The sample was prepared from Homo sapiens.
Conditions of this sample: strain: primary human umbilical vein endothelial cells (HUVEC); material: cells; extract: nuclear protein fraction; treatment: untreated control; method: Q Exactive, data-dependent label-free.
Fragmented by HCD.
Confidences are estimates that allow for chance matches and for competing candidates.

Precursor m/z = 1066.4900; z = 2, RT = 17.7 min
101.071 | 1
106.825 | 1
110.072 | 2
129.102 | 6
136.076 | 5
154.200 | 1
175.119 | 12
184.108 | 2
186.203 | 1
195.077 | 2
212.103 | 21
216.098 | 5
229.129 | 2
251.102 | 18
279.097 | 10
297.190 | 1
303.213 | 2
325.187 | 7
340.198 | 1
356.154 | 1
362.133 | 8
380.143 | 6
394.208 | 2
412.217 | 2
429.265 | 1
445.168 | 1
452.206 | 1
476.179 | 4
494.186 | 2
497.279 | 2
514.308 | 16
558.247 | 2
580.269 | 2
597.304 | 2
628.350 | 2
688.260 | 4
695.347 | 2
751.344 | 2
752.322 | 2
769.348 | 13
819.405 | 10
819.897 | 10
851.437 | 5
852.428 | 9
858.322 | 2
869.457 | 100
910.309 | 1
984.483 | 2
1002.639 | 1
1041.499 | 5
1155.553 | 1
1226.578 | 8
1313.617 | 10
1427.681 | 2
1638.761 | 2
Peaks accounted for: 175.119 (y1 +R) | 303.213 (y2 +K) | 514.308 (y4 +PN) | 628.350 (y5 +N) | 869.457 (y8 +PGS) | 984.483 (y9 +D) | 1041.499 (y10 +G) | 1226.578 (y12 +GQ) | 1313.617 (y13 +S) | 1638.761 (y16 +PN(+0.98)L) | 819.897 (y16^2+) | 279.097 (b2 +DY) | 380.143 (b3 +T) | 494.186 (b4 +N) | 497.279 (y4-17) | 851.437 (y8-18) | 852.428 (y8-17) | 362.133 (b3-18) | 476.179 (b4-18) | 688.260 (b6-18) | 251.102 (a2) | 184.108 (internal NP-28) | 212.103 (internal NP) | 216.098 (internal TN) | 340.198 (internal PNK) | 356.154 (internal PGSN) | 101.071 (Q immonium) | 136.076 (Y immonium)
Top candidate: DYTNPN(+0.98)LSGQGDPGSNPNKR - moderate, 80%; DYTNPNLSGQGDPGSNPNKR selected as M+1 - very low, 15%
Protein: Heterogeneous nuclear ribonucleoprotein L (HNRNPL, P14866)
Taxon: Homo sapiens